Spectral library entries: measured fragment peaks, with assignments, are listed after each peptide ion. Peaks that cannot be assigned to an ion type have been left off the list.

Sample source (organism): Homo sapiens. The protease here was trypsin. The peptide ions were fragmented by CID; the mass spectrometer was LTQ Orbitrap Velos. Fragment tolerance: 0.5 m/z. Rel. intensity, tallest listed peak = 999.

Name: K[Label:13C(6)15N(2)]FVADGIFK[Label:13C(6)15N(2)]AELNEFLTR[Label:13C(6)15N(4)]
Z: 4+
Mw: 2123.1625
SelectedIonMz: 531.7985
peakList:
  286.20: 224  # y2
  399.29: 999  # y3
  400.25: 141  # y3 M+1
  546.26: 698  # y4
  611.98: 354  # b11++
  626.31: 308  # b6
  668.52: 397  # b12++
  675.43: 252  # y5
  676.62: 132  # y5 M+1
  711.42: 170  # a7
  725.49: 426  # b13++
  739.41: 203  # b7
  790.06: 951  # b14++
  863.61: 158  # b15++
Confidence: 99%